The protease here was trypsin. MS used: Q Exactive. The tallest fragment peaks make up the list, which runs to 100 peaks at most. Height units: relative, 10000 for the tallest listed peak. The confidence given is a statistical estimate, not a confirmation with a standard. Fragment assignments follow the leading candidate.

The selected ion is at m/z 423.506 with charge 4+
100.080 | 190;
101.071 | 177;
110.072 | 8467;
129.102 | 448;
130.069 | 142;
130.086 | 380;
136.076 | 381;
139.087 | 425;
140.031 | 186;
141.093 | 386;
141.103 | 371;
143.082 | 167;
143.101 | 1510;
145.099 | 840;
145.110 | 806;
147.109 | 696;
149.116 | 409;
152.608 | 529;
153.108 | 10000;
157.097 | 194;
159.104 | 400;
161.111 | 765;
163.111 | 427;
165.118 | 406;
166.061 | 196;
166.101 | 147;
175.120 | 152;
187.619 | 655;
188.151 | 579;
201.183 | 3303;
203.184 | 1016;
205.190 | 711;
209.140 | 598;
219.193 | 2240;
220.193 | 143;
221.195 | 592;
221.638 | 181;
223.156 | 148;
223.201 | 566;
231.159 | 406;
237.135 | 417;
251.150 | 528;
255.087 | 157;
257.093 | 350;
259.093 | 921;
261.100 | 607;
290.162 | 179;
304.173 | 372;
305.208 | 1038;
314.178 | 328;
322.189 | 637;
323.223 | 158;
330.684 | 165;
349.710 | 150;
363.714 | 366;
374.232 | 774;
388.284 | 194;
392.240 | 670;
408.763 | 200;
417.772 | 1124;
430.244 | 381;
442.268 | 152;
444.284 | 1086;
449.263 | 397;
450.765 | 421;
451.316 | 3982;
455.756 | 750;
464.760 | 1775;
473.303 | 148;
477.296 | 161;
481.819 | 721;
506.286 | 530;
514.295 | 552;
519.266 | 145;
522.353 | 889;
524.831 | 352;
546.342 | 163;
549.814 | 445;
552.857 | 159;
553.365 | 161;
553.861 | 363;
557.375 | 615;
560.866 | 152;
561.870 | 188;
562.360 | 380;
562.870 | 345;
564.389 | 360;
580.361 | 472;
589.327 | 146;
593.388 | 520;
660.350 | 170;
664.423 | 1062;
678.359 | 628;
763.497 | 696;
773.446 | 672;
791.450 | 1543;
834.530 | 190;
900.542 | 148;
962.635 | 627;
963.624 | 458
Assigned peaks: 451.316 y1 +K[iTRAQ8plex] | 522.353 y2 +A | 593.388 y3 +A | 664.423 y4 +A | 763.497 y5 +V | 900.542 y6 +H | 392.240 b1 +[iTRAQ8plex]-S | 449.263 b2 +G | 506.286 b3 +G | 678.359 b5 +TA | 791.450 b6 +L | 464.760 b7(2+) +H | 514.295 b8(2+) +V | 549.814 b9(2+) +A | 442.268 y6-NH3(2+) | 589.327 b4-H2O | 660.350 b5-H2O | 773.446 b6-H2O | 455.756 b7-H2O(2+) | 110.072 H immonium
Candidate sequences: {"[iTRAQ8plex]-SGGTALHVAAAK[iTRAQ8plex]": 0.99}
Mods: an iTRAQ 8-plex tag on the N-terminus and an iTRAQ 8-plex tag on K12; Calculated monoisotopic mass: 1689.9987 Da; Explained intensity: 33%; Cleavages seen: 10 of 11; Neutral mass: 1689.995 Da; Order not shown by the fragments: T4-A5